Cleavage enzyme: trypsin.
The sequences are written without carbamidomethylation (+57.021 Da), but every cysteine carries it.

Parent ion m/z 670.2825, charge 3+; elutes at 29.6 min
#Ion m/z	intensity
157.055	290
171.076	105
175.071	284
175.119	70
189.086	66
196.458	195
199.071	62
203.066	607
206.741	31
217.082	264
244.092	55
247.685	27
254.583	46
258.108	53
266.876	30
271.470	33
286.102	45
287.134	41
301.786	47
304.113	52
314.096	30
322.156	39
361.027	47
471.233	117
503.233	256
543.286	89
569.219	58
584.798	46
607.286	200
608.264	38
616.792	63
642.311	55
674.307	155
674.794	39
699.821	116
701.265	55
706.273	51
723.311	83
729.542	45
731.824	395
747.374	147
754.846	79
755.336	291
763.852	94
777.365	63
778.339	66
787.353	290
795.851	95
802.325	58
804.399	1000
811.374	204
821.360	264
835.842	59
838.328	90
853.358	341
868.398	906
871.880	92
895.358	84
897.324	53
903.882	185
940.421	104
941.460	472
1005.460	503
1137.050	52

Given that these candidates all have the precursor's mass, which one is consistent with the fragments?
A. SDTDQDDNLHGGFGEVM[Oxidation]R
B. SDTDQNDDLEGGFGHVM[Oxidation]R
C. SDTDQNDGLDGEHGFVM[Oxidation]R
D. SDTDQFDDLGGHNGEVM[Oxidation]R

Result: A, SDTDQDDNLHGGFGEVM[Oxidation]R.

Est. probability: 0.99
Ions assigned:
- 175.071: a2
- 175.119: y1
- 189.086: int DT-CO
- 199.071: int DT-H2O
- 203.066: b2
- 217.082: int DT
- 244.092: int DQ
- 286.102: b3-H2O
- 304.113: b3
- 322.156: y2
- 471.233: y9-CH4SO 2+
- 503.233: y9 2+
- 543.286: y5-CH4SO
- 584.798: y11-CH4SO 2+
- 607.286: y5
- 616.792: y11 2+
- 642.311: y12-CH4SO 2+
- 674.307: y12 2+
- 699.821: y13-CH4SO 2+
- 723.311: y13-NH3 2+
- 731.824: y13 2+
- 747.374: y7-CH4SO
- 763.852: y14-CH4SO 2+
- 795.851: y14 2+
- 804.399: y8-CH4SO
- 811.374: y7
- 821.360: y15-CH4SO 2+
- 853.358: y15 2+
- 868.398: y8
- 903.882: y16 2+
- 941.460: y9-CH4SO
- 1005.460: y9